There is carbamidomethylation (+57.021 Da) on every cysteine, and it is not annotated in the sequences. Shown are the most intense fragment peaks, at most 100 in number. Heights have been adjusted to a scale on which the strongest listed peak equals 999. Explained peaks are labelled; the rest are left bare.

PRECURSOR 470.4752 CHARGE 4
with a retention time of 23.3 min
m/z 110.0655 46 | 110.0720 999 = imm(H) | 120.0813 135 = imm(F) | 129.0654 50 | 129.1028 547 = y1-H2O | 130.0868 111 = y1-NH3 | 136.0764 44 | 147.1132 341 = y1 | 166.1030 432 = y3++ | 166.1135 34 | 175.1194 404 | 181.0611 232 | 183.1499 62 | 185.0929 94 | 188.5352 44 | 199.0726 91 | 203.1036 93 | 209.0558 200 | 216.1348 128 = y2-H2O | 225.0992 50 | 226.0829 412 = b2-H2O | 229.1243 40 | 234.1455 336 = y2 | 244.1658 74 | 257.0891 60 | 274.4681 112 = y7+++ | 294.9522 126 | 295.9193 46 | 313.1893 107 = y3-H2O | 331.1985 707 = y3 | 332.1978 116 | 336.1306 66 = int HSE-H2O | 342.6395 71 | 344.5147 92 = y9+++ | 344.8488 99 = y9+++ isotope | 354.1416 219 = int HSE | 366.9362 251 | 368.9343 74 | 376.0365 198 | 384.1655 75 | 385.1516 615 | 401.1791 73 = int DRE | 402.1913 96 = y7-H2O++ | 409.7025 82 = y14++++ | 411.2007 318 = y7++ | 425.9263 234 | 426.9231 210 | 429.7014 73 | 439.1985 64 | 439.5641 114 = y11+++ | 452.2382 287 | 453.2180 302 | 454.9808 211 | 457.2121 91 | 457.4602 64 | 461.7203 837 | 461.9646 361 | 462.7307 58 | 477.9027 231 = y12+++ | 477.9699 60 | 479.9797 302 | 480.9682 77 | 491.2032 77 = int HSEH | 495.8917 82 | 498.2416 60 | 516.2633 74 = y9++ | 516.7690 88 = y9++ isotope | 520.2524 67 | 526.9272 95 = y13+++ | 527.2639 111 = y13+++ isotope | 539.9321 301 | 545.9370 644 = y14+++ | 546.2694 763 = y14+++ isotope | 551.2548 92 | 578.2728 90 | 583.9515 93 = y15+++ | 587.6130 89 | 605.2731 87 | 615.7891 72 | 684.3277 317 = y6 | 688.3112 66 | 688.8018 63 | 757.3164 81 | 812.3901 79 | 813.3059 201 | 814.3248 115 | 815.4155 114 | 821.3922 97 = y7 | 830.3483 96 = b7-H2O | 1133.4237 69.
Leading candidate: ENGFDREPLHSEHPSK [almost certain, 99%]
Mods: none | Molecular formula: C80H119N25O28 | Precursor mass error: +3.2 ppm | Source protein: Protein CBFA2T1 (RUNX1T1, Q06455) | Protein positions: 250-265 | Species: Homo sapiens | Observed mass: 1877.872 Da | Residues whose order the peaks leave open: R6-E7, P8-L9, S11-H13

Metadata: The biological material was derived from Homo sapiens. The protein sample was treated with trypsin for digestion. Precursor fragmentation: HCD.